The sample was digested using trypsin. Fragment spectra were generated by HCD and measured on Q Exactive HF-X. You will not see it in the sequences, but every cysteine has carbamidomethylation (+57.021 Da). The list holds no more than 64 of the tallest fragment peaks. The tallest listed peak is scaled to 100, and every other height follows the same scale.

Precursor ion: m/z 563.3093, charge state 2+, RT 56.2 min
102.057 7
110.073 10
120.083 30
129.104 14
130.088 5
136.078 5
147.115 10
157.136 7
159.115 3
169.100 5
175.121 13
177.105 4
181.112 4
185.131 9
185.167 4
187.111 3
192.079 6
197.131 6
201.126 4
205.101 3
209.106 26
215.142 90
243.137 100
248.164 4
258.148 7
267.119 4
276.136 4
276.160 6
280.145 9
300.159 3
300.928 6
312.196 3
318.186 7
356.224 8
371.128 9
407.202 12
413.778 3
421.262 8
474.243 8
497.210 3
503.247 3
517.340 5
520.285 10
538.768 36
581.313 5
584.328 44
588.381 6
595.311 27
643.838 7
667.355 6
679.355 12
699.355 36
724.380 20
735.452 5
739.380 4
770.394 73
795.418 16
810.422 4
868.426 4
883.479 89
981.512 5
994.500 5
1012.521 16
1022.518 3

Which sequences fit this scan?
LEIADYFVR
Conf.: 99%

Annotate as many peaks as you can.
243.137 b2; 215.142 a2; 883.479 y7; 770.394 y6; 584.328 y4; 699.355 y5; 120.083 immonium F; 1012.521 y8; 175.121 y1; 185.131 int. IA; 421.262 y3; 356.224 b3; 157.136 int. IA-28; 102.057 immonium E; 136.078 immonium Y; 300.159 int. IAD; 497.210 int. ADYF

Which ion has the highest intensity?
Ion: b2. m/z: 243.137. Corresponds to the first 2 residues (LE), charge 1+.

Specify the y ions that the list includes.
y1, y3, y4, y5, y6, y7 and y8.